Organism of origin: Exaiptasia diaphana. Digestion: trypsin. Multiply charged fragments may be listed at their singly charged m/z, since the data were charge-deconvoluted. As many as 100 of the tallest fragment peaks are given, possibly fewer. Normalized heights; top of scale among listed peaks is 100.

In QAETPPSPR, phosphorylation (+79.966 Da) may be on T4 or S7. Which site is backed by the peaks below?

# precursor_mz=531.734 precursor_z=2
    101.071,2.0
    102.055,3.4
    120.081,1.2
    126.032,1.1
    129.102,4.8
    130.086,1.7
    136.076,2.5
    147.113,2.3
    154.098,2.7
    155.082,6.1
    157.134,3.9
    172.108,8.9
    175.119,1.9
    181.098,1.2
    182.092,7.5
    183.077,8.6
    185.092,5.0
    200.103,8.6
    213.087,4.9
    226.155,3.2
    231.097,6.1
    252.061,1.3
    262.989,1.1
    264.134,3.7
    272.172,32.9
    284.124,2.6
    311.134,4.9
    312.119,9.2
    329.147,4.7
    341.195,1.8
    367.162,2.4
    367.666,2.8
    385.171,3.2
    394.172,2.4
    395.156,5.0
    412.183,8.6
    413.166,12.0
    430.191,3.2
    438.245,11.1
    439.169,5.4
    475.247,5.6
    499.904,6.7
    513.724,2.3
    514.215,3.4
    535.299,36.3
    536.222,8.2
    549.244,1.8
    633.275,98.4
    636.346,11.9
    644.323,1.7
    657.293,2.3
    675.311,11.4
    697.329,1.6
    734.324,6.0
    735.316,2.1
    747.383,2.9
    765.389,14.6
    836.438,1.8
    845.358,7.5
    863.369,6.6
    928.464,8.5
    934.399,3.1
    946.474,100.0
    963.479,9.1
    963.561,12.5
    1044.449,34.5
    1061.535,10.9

The modification sits at S7, so the peptide is QAETPPS(+79.97)PR. For y3 at 439.169, y4 at 536.222 and y5 at 633.275, S7 gives a match and placement on T4 gives none.

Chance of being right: 0.99
Assigned peaks: a1 (101.071), imm(E) (102.055), a2 (172.108), y1 (175.119), b2-H2O (182.092), b2-NH3 (183.077), b2 (200.103), int(ET-H2O) (213.087), int(ET) (231.097), y2 (272.172), b3-H2O (311.134), b3-NH3 (312.119), b3 (329.147), y3-H3PO4 (341.195), y6++ (367.666), b4-H2O (412.183), b4-NH3 (413.166), b4 (430.191), y4-H3PO4 (438.245), y3 (439.169), y5-H3PO4 (535.299), y4 (536.222), y5 (633.275), y6-H3PO4 (636.346), y6 (734.324), y7-H3PO4 (765.389), y7-H2O (845.358), y7 (863.369), y8 (934.399)